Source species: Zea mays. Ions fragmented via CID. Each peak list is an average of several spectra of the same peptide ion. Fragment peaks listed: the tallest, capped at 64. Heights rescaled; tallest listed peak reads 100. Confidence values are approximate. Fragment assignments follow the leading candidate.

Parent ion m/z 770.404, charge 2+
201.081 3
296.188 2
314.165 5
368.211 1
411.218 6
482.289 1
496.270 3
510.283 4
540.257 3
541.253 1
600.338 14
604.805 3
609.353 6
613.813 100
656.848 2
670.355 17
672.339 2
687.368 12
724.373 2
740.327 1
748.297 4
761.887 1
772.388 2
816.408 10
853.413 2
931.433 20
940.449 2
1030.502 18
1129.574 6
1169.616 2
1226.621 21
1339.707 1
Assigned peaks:
y6: 600.338
y7 +S: 687.368
y8 +E: 816.408
y9 +D: 931.433
y10 +V: 1030.502
y11 +V: 1129.574
y12 +P: 1226.621
y12^2+: 613.813
y13 +I: 1339.707
y13^2+: 670.355
b3 +AEI: 314.165
b4 +P: 411.218
b5 +V: 510.283
b6 +V: 609.353
b7 +D: 724.373
b8 +E: 853.413
b9 +S: 940.449
y12-H2O^2+: 604.805
a5: 482.289
precursor-NH3^2+: 761.887
internal-PVV: 296.188
internal-PVVDE: 540.257
internal-PVVDE 13C: 541.253
Assignment: AEIPVVDESPGSLAR
Confidence: 0.99
Alternatives: none
Modifications: none
Explained intensity: 93%
Residues whose order the peaks leave open: A1-E2, P10-R15